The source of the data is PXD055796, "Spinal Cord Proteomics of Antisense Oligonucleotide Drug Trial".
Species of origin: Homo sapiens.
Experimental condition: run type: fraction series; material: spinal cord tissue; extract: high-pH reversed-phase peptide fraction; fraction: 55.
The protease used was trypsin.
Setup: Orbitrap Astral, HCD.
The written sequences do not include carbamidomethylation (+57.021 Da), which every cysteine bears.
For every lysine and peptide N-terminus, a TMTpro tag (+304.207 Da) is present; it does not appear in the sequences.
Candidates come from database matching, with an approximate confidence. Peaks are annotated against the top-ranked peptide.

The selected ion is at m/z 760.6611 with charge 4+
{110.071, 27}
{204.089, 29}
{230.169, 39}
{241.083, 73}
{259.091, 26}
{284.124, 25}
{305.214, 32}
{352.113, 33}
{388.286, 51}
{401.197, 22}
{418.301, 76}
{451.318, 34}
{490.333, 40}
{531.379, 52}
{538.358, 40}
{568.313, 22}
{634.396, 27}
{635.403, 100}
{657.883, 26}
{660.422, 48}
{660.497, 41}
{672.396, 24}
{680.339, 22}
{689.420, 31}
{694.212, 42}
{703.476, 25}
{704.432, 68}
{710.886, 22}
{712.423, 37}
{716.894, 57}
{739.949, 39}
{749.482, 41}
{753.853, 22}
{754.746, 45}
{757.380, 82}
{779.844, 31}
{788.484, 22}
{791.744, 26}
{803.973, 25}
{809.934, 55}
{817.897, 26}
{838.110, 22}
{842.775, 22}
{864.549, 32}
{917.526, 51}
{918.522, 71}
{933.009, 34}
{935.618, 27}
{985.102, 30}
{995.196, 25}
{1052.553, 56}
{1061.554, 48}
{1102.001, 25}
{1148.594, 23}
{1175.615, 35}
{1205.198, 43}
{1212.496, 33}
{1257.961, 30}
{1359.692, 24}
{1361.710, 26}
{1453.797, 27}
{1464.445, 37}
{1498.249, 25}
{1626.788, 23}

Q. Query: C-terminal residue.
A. Lysine, symbol K.

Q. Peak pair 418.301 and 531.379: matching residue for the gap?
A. Gap of 113.078 observed, consistent with residue mass 113.084 for leucine or isoleucine (L/I).

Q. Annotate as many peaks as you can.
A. 451.318 [y1] | 538.358 [y2] | 635.403 [y3] | 918.522 [y6] | 704.432 [y8(2+)] | 739.949 [y9(2+)] | 803.973 [y10(2+)] | 933.009 [y12(2+)] | 418.301 [b1] | 531.379 [b2] | 660.422 [b3] | 788.484 [b4] | 917.526 [b5] | 1175.615 [b7] | 1061.554 [b13(2+)] | 1052.553 [b13-18(2+)] | 284.124 [internal-PGE] | 305.214 [tag ion]

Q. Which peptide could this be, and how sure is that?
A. ILEQEEEEEQAGKPGEPSK
Est. probability: 99%
Next best: none found

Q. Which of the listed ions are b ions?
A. b1, b2, b3, b4, b5, b7 and b13.

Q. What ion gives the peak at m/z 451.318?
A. The ion at m/z 451.318 is y1, corresponding to the last residue (K), charge 1+.

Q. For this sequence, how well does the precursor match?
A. By calculation the m/z is 760.6630, which means an error of -2.5 ppm.